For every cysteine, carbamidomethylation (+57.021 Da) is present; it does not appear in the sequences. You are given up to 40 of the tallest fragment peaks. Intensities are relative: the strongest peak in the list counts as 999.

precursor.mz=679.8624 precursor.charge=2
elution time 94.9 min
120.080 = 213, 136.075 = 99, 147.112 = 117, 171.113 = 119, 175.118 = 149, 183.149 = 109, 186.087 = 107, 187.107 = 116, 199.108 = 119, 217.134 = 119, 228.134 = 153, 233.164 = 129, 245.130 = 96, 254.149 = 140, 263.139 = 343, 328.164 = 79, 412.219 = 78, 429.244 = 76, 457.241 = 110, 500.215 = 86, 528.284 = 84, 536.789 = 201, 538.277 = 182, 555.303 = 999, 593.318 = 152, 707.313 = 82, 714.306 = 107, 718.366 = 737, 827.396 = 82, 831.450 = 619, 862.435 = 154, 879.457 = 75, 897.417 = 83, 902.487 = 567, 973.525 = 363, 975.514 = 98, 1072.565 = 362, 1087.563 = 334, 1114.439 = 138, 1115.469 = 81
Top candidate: ASLNAALYPPWR (prob. 99%)
Calculated monoisotopic mass: 1357.7143 Da | Precursor mass error: -3.0 ppm | Cleavages seen: 7 of 11 | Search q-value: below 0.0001 | Species: Homo sapiens
Fragment assignments: y1 175.118, y4 555.303, y5 718.366, y6 831.450, y7 902.487, y8 973.525, y9 1087.563, b5 457.241, y4-NH3 538.277, b3-H2O 254.149, a5 429.244, int NA 186.087, int LN 228.134, imm Y 136.075

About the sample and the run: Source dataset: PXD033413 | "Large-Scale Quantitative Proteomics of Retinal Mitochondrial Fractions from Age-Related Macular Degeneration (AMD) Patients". The sample under study is from Homo sapiens. Proteolytic enzyme: trypsin. Instrument | Orbitrap Fusion Lumos.